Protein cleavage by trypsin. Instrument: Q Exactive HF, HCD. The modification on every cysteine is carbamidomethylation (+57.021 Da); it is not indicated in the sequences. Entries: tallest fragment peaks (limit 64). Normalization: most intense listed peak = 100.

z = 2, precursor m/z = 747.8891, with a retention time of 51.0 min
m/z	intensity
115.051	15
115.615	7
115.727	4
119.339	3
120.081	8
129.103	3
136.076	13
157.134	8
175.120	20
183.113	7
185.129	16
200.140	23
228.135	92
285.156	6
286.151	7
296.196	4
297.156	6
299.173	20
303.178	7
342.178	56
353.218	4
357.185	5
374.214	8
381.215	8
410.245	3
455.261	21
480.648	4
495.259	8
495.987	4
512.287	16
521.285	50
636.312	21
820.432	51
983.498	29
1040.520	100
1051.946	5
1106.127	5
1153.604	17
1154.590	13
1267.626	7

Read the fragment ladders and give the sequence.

The precursor appears at m/z 747.8891 with charge 2+; its neutral mass is 1493.764 Da.

The y ladder begins at 19.018 (water plus a proton) and is read from the C-terminus:
y1 175.120: +156.102 = R
y2 303.178: +128.058 = Q
y3 374.214: +71.036 = A
y4 521.285: +147.071 = F
y5 636.312: +115.027 = D
y7 820.432: +184.120 = a gap that could be A + L/I
y8 983.498: +163.066 = Y
y9 1040.520: +57.022 = G
y10 1153.604: +113.084 = L/I
Last y ion to whole peptide (MH+): 341.17 = a stretch of undetermined residues

b series, read from the N-terminus, beginning at a proton (1.007):
b 115.051: +114.044 = a mass that would fit N, or G + G
b 228.135: +113.084 = L/I
b 342.178: +114.043 = N
b 455.261: +113.083 = L/I
b 512.287: +57.026 = G

Partial sequence: <114.044>LNLGY<184.120>DFAQR. Mass does not tell L from I, so L stands for either.

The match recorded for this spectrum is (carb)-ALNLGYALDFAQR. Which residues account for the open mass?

114.044 = (carb)-A (calculated 114.043)
184.120 = AL (calculated 184.121)
Total: 1493.763 Da calculated, 1493.764 Da from the precursor.

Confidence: 90%
Assigned peaks: b1 115.051 | imm(F) 120.081 | imm(Y) 136.076 | int AL-CO 157.134 | y1 175.120 | int AL 185.129 | a2 200.140 | b2 228.135 | int NLG 285.156 | y2-NH3 286.151 | y2 303.178 | b3 342.178 | y3-NH3 357.185 | y3 374.214 | b4 455.261 | b5-NH3 495.259 | b5 512.287 | y4 521.285 | y5 636.312 | y7 820.432 | y8 983.498 | y9 1040.520 | y10 1153.604